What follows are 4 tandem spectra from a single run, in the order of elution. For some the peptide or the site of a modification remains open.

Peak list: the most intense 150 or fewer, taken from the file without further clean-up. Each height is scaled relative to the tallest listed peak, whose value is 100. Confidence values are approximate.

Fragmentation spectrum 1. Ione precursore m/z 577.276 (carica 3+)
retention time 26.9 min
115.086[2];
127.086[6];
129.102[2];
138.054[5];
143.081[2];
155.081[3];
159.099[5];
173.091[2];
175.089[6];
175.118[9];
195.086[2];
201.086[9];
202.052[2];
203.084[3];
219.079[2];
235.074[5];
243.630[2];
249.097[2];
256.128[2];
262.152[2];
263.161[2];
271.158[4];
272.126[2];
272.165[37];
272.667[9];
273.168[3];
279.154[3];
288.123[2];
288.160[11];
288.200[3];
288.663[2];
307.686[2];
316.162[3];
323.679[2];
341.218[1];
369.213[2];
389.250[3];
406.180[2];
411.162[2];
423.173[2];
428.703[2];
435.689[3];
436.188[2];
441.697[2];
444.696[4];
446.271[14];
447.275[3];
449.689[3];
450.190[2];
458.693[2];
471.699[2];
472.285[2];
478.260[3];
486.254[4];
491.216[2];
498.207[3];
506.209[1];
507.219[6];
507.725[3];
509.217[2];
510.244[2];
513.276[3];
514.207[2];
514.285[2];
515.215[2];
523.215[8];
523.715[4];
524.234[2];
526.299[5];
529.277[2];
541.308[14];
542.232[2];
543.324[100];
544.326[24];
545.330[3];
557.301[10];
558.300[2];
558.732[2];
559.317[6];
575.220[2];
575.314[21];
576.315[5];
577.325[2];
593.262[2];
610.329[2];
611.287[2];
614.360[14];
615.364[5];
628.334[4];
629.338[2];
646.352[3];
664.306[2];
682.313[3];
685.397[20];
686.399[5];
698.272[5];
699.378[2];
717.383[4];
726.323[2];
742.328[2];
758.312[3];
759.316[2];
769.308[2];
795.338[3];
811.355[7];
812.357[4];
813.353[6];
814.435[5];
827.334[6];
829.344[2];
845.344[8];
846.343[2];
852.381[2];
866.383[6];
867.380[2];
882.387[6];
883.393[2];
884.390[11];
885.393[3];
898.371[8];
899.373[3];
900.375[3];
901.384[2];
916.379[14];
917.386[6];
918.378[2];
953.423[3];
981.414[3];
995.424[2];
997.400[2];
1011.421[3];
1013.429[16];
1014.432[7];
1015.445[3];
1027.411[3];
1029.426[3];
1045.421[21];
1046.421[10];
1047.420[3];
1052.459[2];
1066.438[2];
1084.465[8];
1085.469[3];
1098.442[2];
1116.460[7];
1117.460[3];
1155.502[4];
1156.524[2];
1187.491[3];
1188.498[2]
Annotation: y1 +R 175.12, y2 +I 288.20, y3 +T 389.25, y4 +G 446.27, y5 +P 543.32, y5 2+ 272.17, y6 +A 614.36, y6 2+ 307.69, y7 +A 685.40, y8 +E 814.44, b2 +AM(+15.99) 219.08, b5 +IGH(+15.99) 542.23, b7 +TD 758.31, b8 +S 845.34, b8 2+ 423.17, b9 +A 916.38, b9 2+ 458.69, b10 +E 1045.42, b10 2+ 523.22, b11 +A 1116.46, b11 2+ 558.73, b12 +A 1187.49, y5-NH3 526.30, y5-H2O 2+ 263.16, b2-CH4SO 155.08, b8-H2O 827.33, b9-CH4SO 852.38, b9-H2O 898.37, b9-H2O 2+ 449.69, b10-H2O 1027.41, b10-H2O 2+ 514.21, b11-CH4SO 1052.46, b11-H2O 1098.44, int. AA-CO 115.09, int. AA 143.08, int. AE-CO 173.09, int. AE 201.09, int. PGT 256.13, int. PGTI 369.21, y5 2+ isotope 272.67, y5 2+ 2nd isotope 273.17, y4 isotope 447.28, b9-H2O 2+ isotope 450.19, b10 2+ isotope 523.72, y5 isotope 544.33, y5 2nd isotope 545.33, y6 isotope 615.36, y7 isotope 686.40, b7 isotope 759.32, b8 isotope 846.34, b9-H2O isotope 899.37, b9-H2O 2nd isotope 900.38, b9-H2O 3rd isotope 901.38, b9 isotope 917.39, b10 isotope 1046.42, b10 2nd isotope 1047.42, b11 isotope 1117.46, b12 isotope 1188.50
Peptide: AM(+15.99)IGH(+15.99)TDSAEAAPGTIR
How sure: 70%

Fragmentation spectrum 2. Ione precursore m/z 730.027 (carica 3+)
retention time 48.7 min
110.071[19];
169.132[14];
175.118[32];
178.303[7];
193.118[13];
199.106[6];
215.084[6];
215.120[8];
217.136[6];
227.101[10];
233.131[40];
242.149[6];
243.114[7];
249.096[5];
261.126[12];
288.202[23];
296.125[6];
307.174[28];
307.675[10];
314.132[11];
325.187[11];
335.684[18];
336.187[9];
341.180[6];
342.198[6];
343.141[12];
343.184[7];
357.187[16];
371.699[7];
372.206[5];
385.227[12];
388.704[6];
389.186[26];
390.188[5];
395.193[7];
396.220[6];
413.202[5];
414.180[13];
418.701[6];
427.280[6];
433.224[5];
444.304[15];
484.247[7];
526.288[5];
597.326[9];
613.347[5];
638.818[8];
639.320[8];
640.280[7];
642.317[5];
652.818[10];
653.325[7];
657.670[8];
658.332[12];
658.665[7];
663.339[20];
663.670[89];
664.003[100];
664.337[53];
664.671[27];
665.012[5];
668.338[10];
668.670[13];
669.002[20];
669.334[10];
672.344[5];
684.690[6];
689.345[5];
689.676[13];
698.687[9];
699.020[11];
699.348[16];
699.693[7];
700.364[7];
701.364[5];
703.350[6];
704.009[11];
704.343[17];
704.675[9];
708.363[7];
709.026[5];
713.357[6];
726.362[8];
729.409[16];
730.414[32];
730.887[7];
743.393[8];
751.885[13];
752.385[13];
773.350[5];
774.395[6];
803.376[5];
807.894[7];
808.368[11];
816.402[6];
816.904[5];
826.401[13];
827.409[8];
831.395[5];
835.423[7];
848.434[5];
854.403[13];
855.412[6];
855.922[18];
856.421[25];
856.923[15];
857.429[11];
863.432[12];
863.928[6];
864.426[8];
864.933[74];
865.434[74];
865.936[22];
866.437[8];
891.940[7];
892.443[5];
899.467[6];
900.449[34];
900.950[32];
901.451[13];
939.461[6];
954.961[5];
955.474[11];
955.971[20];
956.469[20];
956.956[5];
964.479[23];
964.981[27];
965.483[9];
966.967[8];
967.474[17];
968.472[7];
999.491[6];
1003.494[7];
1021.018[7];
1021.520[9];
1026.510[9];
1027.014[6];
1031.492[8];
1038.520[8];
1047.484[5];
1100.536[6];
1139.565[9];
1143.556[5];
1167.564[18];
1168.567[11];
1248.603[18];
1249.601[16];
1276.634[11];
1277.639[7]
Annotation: y1 +R 175.12, y3 +LR 444.30, y7 1003.49, y11 2+ 708.36, y12 2+ +S 751.89, y13 2+ +E 816.40, y14 2+ +P 864.93, y15 2+ +A 900.45, y16 2+ +Q 964.48, y17 2+ +L 1021.02, b2 +M(+15.99)L 261.13, b3 +Q 389.19, b7 773.35, y3-NH3 427.28, y5-NH3 2+ 335.68, y13-NH3 2+ 807.89, y14-H2O 2+ 855.92, y14-NH3 2+ 856.42, y15-NH3 2+ 891.94, y16-H2O 2+ 955.47, y16-NH3 2+ 955.97, b2-H2O 243.11, b3-CH4SO 325.19, b4-CH4SO 396.22, b8-H2O 854.40, b9-H2O 967.47, b10-H2O 1038.52, b11-H2O 1167.56, a2 233.13, int. PES-H2O 296.13, int. PES 314.13, int. PESV 413.20, int. PESVL 526.29, immonium H 110.07, y5-NH3 2+ isotope 336.19, b3 isotope 390.19, y12 2+ isotope 752.39, y13 2+ isotope 816.90, b8-H2O isotope 855.41, y14-NH3 2+ isotope 856.92, y14-NH3 2+ 2nd isotope 857.43, y14 2+ isotope 865.43, y14 2+ 2nd isotope 865.94, y14 2+ 3rd isotope 866.44, y15-NH3 2+ isotope 892.44, y15 2+ isotope 900.95, y15 2+ 2nd isotope 901.45, y16-NH3 2+ isotope 956.47, y16 2+ isotope 964.98, y16 2+ 2nd isotope 965.48, b9-H2O isotope 968.47, y17 2+ isotope 1021.52, b11-H2O isotope 1168.57
Peptide: M(+15.99)LQAPESVLAEH(+15.99)YQDLRR
How sure: 70%

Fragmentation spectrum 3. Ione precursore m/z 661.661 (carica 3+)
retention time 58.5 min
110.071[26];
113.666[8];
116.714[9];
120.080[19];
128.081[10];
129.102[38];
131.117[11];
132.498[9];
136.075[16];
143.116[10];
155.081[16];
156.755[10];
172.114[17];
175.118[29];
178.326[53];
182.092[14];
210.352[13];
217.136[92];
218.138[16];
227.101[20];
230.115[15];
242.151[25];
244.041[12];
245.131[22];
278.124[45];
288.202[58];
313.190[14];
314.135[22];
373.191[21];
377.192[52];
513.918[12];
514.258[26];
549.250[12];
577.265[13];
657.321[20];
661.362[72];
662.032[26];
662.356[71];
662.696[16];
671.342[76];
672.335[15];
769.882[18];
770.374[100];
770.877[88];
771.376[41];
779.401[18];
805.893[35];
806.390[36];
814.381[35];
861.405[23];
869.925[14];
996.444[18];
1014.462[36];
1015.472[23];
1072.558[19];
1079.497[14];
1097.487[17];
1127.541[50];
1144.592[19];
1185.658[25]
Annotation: y1 +R 175.12, y2 +L 288.20, y4 +Q(-17.03)D 514.26, y6 +HY 814.38, y8 +AE 1014.46, y9 +L 1127.54, y11 2+ +SV 657.32, y13 2+ +PE 770.37, y14 2+ +A 805.89, y15 2+ +Q 869.93, b2 +ML 245.13, b3 +Q 373.19, y8-H2O 996.44, y15-NH3 2+ 861.41, a2 217.14, int. PE 227.10, int. LQ 242.15, int. PES 314.14, immonium H 110.07, immonium Y 136.08, a2 isotope 218.14, y13 2+ isotope 770.88, y13 2+ 2nd isotope 771.38, y14 2+ isotope 806.39, y8 isotope 1015.47
Peptide: MLQAPESVLAEHYQ(-17.03)DLR
How sure: 70%

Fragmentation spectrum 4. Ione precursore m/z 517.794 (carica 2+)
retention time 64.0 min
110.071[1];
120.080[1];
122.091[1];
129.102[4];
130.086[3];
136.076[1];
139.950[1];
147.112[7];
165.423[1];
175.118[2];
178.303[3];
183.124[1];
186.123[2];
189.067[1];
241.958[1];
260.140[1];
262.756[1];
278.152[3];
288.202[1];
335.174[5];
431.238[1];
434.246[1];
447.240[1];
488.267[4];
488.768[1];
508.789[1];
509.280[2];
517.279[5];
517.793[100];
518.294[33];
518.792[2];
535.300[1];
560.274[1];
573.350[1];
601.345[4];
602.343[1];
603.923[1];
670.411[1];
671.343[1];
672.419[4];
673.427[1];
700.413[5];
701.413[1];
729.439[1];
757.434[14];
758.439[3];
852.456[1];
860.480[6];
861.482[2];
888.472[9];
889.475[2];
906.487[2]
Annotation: y1 +K 147.11, y2 +M 278.15, y3 +G 335.17, y4 +V 434.25, y8 852.46, b1 +(+26.02)-R 183.12, b4 +GFT 488.27, b5 +L 601.35, b6 +V 700.41, b7 +G 757.43, b8 +M 888.47, y1-H2O 129.10, y1-NH3 130.09, y2-H2O 260.14, a5 573.35, a6 672.42, a7 729.44, a8 860.48, p-H2O 2+ 508.79, p-NH3 2+ 509.28, p 2+ 517.79, int. GM 189.07, immonium F 120.08, p 2+ isotope 518.29, p 2+ 2nd isotope 518.79, b5 isotope 602.34, a6 isotope 673.43, b6 isotope 701.41, b7 isotope 758.44, a8 isotope 861.48, b8 isotope 889.48
Peptide: (+26.02)-RGFTLVGMK
How sure: 85%
Matched intensity: 91%

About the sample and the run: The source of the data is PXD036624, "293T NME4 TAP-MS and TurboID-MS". The sample was taken from Homo sapiens. Conditions of this sample: strain: HEK293T; material: cells; treatment: bait: NME4. The enzyme used for digestion was trypsin. Peptides were fragmented with HCD and the spectra were recorded on Q Exactive HF.